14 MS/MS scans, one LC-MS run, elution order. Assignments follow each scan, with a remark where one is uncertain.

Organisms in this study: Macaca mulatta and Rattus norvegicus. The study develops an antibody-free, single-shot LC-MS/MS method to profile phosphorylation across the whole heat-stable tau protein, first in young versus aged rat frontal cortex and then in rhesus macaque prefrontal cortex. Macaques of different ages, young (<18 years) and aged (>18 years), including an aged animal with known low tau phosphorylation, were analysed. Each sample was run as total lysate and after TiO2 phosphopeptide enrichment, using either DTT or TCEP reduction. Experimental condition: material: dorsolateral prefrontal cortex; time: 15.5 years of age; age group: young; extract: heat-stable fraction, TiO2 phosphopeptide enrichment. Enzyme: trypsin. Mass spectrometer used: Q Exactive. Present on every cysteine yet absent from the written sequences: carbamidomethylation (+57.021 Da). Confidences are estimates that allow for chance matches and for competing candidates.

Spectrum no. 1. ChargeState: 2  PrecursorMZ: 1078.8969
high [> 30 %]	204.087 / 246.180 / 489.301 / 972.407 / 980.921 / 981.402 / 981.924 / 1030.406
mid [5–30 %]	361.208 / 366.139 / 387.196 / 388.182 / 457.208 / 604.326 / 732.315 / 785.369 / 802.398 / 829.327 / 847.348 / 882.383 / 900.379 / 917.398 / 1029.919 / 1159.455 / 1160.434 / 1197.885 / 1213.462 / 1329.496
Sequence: SGKNSQEDS[Phospho]EDS[Phospho]EDKDVK (confidence 0.80); alternatively SGKNS[Phospho]QEDSEDS[Phospho]EDKDVK (confidence 0.05)
Assignments for the leading candidate: [(246.180, "y2"), (361.208, "y3"), (489.301, "y4"), (604.326, "y5"), (900.379, "y7"), (387.196, "b4"), (802.398, "y7-H3PO4"), (1213.462, "y10-H3PO4"), (457.208, "b5-NH3"), (829.327, "b8-NH3"), (1159.455, "b11-H3PO4"), (1029.919, "p-H3PO4^2")]

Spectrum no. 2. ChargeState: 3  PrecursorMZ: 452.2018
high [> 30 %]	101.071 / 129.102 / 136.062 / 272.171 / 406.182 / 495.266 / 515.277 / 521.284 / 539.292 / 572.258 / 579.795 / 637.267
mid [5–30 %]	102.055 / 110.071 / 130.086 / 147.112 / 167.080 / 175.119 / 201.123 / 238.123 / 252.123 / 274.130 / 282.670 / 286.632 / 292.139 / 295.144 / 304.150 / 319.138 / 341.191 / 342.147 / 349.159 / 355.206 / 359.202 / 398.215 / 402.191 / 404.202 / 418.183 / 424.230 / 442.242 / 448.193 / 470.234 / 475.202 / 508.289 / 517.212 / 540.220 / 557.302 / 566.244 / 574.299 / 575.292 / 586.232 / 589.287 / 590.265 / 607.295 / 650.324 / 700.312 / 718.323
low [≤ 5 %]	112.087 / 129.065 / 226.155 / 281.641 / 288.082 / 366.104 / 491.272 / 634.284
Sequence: GPHGGPSQPTS[Phospho]PR (confidence 0.75); alternatively GPHGGPSQPT[Phospho]SPR (confidence 0.20)
Assignments for the leading candidate: [(175.119, "y1"), (272.171, "y2"), (540.220, "y4"), (637.267, "y5"), (319.138, "y5^2"), (292.139, "b3"), (349.159, "b4"), (406.182, "b5"), (252.123, "b6^2"), (590.265, "b7"), (718.323, "b8"), (341.191, "y3-H3PO4"), (442.242, "y4-H3PO4"), (539.292, "y5-H3PO4"), (274.130, "b3-H2O"), (572.258, "b7-H2O"), (286.632, "b7-H2O^2"), (700.312, "b8-H2O"), (366.104, "internal-PTS[Phospho]"), (101.071, "immonium Q"), (110.071, "immonium H"), (112.087, "immonium R-NH3")]

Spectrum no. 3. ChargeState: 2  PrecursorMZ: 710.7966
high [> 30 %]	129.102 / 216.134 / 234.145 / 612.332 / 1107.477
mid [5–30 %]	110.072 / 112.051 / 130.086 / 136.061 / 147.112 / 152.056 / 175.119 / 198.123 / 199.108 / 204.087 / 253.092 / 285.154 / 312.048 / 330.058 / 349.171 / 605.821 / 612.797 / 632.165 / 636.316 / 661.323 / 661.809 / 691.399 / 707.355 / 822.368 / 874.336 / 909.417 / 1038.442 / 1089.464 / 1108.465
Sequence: SKS[Phospho]ESDASSLDSK (confidence 0.95)
Assignments: [(147.112, "y1"), (234.145, "y2"), (349.171, "y3"), (636.316, "y6"), (707.355, "y7"), (822.368, "y8"), (909.417, "y9"), (1038.442, "y10"), (216.134, "b2"), (129.102, "y1-H2O"), (130.086, "y1-NH3"), (1107.477, "y11-H3PO4"), (198.123, "b2-H2O"), (199.108, "b2-NH3"), (285.154, "b3-H3PO4"), (1089.464, "b11-H3PO4"), (661.809, "p-H3PO4^2")]

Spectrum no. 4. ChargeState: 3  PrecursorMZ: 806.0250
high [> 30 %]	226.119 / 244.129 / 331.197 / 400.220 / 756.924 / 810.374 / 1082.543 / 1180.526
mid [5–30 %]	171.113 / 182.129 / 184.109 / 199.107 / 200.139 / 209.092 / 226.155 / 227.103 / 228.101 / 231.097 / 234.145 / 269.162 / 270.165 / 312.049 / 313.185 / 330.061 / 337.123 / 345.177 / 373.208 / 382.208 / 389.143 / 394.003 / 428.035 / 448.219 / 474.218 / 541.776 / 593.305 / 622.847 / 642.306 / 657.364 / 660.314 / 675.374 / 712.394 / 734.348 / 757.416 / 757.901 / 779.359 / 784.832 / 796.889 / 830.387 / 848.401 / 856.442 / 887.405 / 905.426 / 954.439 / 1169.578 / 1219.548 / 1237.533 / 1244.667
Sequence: DKTESVTSGPM[Oxidation]SPEGSPSKS[Phospho]PSK (confidence 0.98)
Assignments: [(234.145, "y2"), (331.197, "y3"), (810.374, "y7"), (954.439, "y9"), (1180.526, "y11"), (784.832, "y15^2"), (244.129, "b2"), (345.177, "b3"), (474.218, "b4"), (660.314, "b6"), (848.401, "b8"), (905.426, "b9"), (313.185, "y3-H2O"), (400.220, "y4-H3PO4"), (712.394, "y7-H3PO4"), (856.442, "y9-H3PO4"), (1082.543, "y11-H3PO4"), (541.776, "y11-H3PO4^2"), (1169.578, "y12-H3PO4"), (779.359, "y16-H3PO4^2"), (226.119, "b2-H2O"), (227.103, "b2-NH3"), (642.306, "b6-H2O"), (830.387, "b8-H2O"), (887.405, "b9-H2O"), (231.097, "internal-TE")]

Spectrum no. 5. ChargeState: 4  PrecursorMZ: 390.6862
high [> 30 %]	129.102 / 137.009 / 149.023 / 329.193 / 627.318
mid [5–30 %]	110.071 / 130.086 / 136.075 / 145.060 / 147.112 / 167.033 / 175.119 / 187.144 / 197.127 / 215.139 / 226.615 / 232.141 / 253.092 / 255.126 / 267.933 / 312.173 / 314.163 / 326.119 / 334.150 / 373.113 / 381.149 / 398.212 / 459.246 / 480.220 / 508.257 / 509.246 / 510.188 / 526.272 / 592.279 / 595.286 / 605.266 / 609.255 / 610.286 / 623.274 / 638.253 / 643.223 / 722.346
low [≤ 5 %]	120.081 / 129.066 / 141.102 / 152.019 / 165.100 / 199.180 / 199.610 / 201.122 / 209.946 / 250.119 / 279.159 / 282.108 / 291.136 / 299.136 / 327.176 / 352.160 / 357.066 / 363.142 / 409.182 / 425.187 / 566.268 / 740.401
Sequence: VDHGAEIITQS[Phospho]PGR (confidence 0.99)
Assignments: [(175.119, "y1"), (232.141, "y2"), (329.193, "y3"), (165.100, "y3^2"), (352.160, "b3"), (409.182, "b4"), (480.220, "b5"), (722.346, "b7"), (398.212, "y4-H3PO4"), (199.610, "y4-H3PO4^2"), (526.272, "y5-H3PO4"), (627.318, "y6-H3PO4"), (314.163, "y6-H3PO4^2"), (740.401, "y7-H3PO4"), (334.150, "b3-H2O"), (381.149, "internal-DHGA"), (110.071, "immonium H")]

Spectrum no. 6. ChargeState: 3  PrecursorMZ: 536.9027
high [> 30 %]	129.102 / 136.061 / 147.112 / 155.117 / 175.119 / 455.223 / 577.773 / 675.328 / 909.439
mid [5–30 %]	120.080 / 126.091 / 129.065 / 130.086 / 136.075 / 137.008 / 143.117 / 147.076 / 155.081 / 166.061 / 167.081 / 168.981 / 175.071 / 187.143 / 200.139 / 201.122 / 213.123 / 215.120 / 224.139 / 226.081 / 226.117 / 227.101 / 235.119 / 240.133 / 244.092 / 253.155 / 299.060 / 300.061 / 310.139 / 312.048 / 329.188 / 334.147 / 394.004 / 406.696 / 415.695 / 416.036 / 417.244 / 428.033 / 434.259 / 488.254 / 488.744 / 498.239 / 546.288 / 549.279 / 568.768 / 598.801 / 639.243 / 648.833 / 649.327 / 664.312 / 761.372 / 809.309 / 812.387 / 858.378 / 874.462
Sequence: SSS[Phospho]LGSTPHEELER (confidence 0.70); alternatively SS[Phospho]SLGSTPHEELER (confidence 0.10); alternatively S[Phospho]SSLGSTPHEELER (confidence 0.10); alternatively SSSLGS[Phospho]TPHEELER (confidence 0.05)
Assignments for the leading candidate: [(175.119, "y1"), (417.244, "y3"), (546.288, "y4"), (675.328, "y5"), (812.387, "y6"), (406.696, "y6^2"), (909.439, "y7"), (455.223, "y7^2"), (577.773, "y10^2"), (175.071, "b2"), (568.768, "y10-H2O^2"), (244.092, "b3-H3PO4"), (147.076, "a2")]

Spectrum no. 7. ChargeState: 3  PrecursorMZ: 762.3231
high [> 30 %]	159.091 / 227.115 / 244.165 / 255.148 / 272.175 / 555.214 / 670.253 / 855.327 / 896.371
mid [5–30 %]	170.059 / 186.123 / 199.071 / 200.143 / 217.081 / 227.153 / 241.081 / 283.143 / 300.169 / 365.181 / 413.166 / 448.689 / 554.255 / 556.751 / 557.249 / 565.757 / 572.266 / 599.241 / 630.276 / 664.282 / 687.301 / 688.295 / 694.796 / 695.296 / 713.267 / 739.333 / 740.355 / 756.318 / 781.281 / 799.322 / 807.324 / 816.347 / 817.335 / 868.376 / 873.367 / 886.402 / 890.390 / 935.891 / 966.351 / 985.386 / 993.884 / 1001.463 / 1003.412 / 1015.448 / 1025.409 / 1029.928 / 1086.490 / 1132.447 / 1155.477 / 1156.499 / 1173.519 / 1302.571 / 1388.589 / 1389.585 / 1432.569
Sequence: WLNSGRGDEASEEGQNGSS[Phospho]PK (confidence 0.80); alternatively WLNSGRGDEASEEGQNGS[Phospho]SPK (confidence 0.05)
Assignments for the leading candidate: [(244.165, "y2"), (555.214, "y5"), (300.169, "b2"), (886.402, "b8"), (1015.448, "b9"), (1086.490, "b10"), (1173.519, "b11"), (1302.571, "b12"), (966.351, "y9-NH3"), (855.327, "y16-H2O^2"), (1156.499, "b11-NH3"), (272.175, "a2"), (756.318, "p-H2O^3"), (159.091, "immonium W")]

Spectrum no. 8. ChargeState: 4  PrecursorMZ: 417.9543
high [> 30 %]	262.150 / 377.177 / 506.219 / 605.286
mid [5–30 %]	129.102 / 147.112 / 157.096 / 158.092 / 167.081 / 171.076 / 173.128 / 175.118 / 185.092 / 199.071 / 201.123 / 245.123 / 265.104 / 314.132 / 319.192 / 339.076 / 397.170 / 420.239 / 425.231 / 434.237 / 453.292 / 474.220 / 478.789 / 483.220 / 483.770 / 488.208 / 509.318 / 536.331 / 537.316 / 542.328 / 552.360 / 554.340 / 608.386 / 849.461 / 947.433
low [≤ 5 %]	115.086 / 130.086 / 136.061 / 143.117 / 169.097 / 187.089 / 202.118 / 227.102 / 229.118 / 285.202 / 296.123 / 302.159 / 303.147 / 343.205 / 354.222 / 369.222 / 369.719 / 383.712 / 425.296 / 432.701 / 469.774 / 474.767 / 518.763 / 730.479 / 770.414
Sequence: RKS[Phospho]VPSETVVEDSR (confidence 0.85); alternatively RKSVPS[Phospho]ETVVEDSR (confidence 0.15)
Assignments for the leading candidate: [(175.118, "y1"), (262.150, "y2"), (377.177, "y3"), (506.219, "y4"), (605.286, "y5"), (303.147, "y5^2"), (285.202, "b2"), (432.701, "b7^2"), (483.220, "b8^2"), (158.092, "y1-NH3"), (245.123, "y2-NH3"), (488.208, "y4-H2O"), (354.222, "b3-H3PO4"), (453.292, "b4-H3PO4"), (319.192, "b6-H3PO4^2"), (383.712, "b7-H3PO4^2"), (947.433, "b8-H2O"), (434.237, "b8-H3PO4^2"), (474.220, "b8-H2O^2"), (483.770, "b9-H3PO4^2"), (157.096, "internal-PS-CO"), (167.081, "internal-PS-H2O"), (173.128, "internal-TV-CO"), (185.092, "internal-PS"), (201.123, "internal-TV"), (229.118, "internal-VE"), (296.123, "internal-PSE-H2O"), (314.132, "internal-PSE")]

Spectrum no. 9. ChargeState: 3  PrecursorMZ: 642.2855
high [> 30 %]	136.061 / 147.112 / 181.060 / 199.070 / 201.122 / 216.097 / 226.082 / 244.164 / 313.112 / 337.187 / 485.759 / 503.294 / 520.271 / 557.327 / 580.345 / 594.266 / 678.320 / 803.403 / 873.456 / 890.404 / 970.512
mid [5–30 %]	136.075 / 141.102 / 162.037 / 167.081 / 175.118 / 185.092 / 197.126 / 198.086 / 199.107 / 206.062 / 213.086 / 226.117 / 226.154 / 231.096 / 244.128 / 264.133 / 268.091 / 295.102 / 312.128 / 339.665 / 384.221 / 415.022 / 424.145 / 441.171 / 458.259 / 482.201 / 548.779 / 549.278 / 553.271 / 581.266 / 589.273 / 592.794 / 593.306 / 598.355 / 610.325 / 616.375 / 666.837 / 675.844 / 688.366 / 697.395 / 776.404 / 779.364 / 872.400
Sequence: ENSQLDTS[Phospho]PPCLGGNKK (confidence 0.85)
Assignments: [(147.112, "y1"), (503.294, "y5"), (616.375, "y6"), (776.404, "y7"), (873.456, "y8"), (970.512, "y9"), (485.759, "y9^2"), (520.271, "y10-H3PO4^2"), (226.082, "b2-H2O"), (313.112, "b3-H2O"), (441.171, "b4-H2O"), (216.097, "a2")]

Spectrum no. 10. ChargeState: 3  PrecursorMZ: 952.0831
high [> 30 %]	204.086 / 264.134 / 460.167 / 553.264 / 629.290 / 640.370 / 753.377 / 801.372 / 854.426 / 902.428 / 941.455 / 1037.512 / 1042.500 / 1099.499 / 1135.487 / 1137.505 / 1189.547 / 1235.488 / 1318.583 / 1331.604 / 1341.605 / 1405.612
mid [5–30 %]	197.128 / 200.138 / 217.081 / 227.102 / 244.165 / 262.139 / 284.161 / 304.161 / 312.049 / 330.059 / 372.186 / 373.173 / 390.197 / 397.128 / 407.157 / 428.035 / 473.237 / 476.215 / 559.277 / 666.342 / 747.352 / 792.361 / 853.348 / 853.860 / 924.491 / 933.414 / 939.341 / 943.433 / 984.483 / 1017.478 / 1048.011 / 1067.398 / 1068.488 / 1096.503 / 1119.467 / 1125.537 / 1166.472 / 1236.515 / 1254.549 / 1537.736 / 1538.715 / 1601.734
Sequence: SEKQSS[Phospho]PDQVSPVSEM[Oxidation]TSTSLYQDK (confidence 0.70); alternatively SEKQS[Phospho]SPDQVSPVSEM[Oxidation]TSTSLYQDK (confidence 0.30)
Assignments for the leading candidate: [(262.139, "y2"), (390.197, "y3"), (553.264, "y4"), (666.342, "y5"), (753.377, "y6"), (854.426, "y7"), (941.455, "y8"), (1042.500, "y9"), (1189.547, "y10"), (1318.583, "y11"), (1405.612, "y12"), (1601.734, "y14"), (801.372, "y14^2"), (217.081, "b2"), (473.237, "b4"), (939.341, "b8"), (1067.398, "b9"), (1166.472, "b10"), (372.186, "y3-H2O"), (373.173, "y3-NH3"), (1125.537, "y10-CH4SO"), (1537.736, "y14-CH4SO"), (792.361, "y14-H2O^2"), (629.290, "b6-H3PO4"), (1068.488, "b10-H3PO4"), (1235.488, "b11-H2O"), (197.128, "internal-PV"), (284.161, "internal-VSP"), (407.157, "internal-YQD")]

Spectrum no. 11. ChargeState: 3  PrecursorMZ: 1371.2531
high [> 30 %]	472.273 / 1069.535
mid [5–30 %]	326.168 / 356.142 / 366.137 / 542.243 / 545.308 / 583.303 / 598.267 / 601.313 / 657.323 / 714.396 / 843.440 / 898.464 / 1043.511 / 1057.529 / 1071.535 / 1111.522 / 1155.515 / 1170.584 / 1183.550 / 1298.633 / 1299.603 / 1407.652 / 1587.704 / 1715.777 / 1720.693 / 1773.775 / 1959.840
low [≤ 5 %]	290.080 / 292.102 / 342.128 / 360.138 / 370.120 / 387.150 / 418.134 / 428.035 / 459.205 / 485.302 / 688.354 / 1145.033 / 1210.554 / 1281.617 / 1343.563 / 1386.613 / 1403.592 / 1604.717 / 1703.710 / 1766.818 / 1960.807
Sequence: ETEVTKGPAES[Phospho]PDEGITTTEGEGECEQTPEELEPVEK (confidence 0.75)
Assignments: [(472.273, "y4"), (601.313, "y5"), (714.396, "y6"), (843.440, "y7"), (1069.535, "y9"), (1170.584, "y10"), (1298.633, "y11"), (1587.704, "y13"), (1773.775, "y15"), (1959.840, "y17"), (1403.592, "y25^2"), (360.138, "b3"), (459.205, "b4"), (688.354, "b6"), (1720.693, "b16"), (583.303, "y5-H2O"), (1281.617, "y11-NH3"), (342.128, "b3-H2O"), (542.243, "b5-H2O"), (1111.522, "b11-H3PO4"), (1703.710, "b16-NH3"), (290.080, "internal-EC"), (326.168, "internal-EPV"), (356.142, "internal-PEE"), (418.134, "internal-CEQ"), (598.267, "internal-PEELE")]

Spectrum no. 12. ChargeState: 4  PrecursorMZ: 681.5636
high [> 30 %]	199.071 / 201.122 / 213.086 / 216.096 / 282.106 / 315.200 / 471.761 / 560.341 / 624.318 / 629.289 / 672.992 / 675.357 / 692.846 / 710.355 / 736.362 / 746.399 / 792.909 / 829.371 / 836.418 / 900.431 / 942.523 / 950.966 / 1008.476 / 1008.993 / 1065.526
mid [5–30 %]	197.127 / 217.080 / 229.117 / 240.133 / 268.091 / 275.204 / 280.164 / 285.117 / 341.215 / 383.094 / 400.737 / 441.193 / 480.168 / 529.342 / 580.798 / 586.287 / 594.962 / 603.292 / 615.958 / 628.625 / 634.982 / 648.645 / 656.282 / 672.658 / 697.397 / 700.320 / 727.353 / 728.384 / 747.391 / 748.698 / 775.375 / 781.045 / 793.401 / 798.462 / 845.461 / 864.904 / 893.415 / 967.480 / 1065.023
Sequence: TNS[Phospho]PDLDTQSLSHSSGTDRDLLQR (confidence 0.99)
Assignments: [(529.342, "y4"), (400.737, "y6^2"), (580.798, "y10^2"), (624.318, "y11^2"), (692.846, "y12^2"), (736.362, "y13^2"), (792.909, "y14^2"), (836.418, "y15^2"), (950.966, "y17^2"), (1008.476, "y18^2"), (672.658, "y18^3"), (1065.023, "y19^2"), (710.355, "y19^3"), (748.698, "y20^3"), (781.045, "y21^3"), (216.096, "b2"), (383.094, "b3"), (727.353, "y13-H2O^2"), (199.071, "b2-NH3"), (285.117, "b3-H3PO4"), (441.193, "internal-PDLD"), (672.992, "y18^3 13C")]

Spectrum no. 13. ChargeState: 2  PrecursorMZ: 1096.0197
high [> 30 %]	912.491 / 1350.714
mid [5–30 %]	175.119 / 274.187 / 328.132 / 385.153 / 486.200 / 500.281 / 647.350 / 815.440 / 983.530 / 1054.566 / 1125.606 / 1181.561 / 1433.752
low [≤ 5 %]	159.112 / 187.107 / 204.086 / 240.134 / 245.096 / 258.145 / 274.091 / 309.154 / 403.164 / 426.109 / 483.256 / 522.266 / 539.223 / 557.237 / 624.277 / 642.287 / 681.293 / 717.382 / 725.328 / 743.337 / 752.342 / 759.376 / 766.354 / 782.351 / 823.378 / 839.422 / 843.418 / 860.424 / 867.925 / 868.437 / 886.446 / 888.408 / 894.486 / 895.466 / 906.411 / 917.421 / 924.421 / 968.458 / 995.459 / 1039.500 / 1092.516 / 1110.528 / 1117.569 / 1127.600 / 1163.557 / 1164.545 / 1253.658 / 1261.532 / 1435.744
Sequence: SVATGPM[Oxidation]T[Phospho]PQAAAPPAFPEVR (confidence 0.99)
Assignments: [(175.119, "y1"), (274.187, "y2"), (500.281, "y4"), (647.350, "y5"), (815.440, "y7"), (912.491, "y8"), (983.530, "y9"), (1054.566, "y10"), (1125.606, "y11"), (1253.658, "y12"), (1350.714, "y13"), (888.408, "y16^2"), (187.107, "b2"), (258.145, "b3"), (483.256, "y4-NH3"), (894.486, "y8-H2O"), (895.466, "y8-NH3"), (1433.752, "y14-H3PO4"), (717.382, "y14-H3PO4^2"), (839.422, "y16-H3PO4^2"), (867.925, "y17-H3PO4^2"), (240.134, "b3-H2O"), (642.287, "b7-H2O"), (743.337, "b8-H3PO4"), (1110.528, "b12-H3PO4"), (1181.561, "b13-H3PO4"), (1261.532, "b13-H2O"), (159.112, "a2"), (245.096, "internal-PM[Oxidation]"), (403.164, "internal-TGPM[Oxidation]"), (426.109, "internal-PM[Oxidation]T[Phospho]")]

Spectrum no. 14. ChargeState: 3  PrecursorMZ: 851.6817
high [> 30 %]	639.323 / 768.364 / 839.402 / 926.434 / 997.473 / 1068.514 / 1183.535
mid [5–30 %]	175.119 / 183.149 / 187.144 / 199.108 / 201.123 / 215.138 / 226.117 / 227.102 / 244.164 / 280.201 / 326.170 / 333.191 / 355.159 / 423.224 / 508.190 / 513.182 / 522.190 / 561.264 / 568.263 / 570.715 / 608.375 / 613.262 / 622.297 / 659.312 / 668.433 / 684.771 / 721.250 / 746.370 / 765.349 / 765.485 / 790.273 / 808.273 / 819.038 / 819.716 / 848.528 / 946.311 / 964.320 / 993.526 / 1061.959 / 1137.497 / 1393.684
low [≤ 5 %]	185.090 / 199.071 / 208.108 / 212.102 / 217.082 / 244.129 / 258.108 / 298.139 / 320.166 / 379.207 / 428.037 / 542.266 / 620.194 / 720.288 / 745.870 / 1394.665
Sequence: TAACHTSS[Phospho]S[Phospho]PPIDAASAEPYGFR (confidence 0.25); alternatively TAACHTS[Phospho]SS[Phospho]PPIDAASAEPYGFR (confidence 0.25); alternatively TAACHT[Phospho]SSS[Phospho]PPIDAASAEPYGFR (confidence 0.15); alternatively T[Phospho]AACHTSSS[Phospho]PPIDAASAEPYGFR (confidence 0.05)
Assignments for the leading candidate: [(175.119, "y1"), (379.207, "y3"), (542.266, "y4"), (639.323, "y5"), (320.166, "y5^2"), (768.364, "y6"), (839.402, "y7"), (926.434, "y8"), (997.473, "y9"), (1068.514, "y10"), (1183.535, "y11"), (1393.684, "y13"), (745.870, "y14^2"), (244.129, "b3"), (622.297, "y5-NH3"), (226.117, "b3-H2O"), (620.194, "b11-H2O^2"), (199.108, "internal-EP-CO"), (227.102, "internal-EP"), (258.108, "internal-DAA"), (298.139, "internal-AEP"), (326.170, "internal-PID"), (423.224, "internal-PPID"), (746.370, "y14^2 13C")]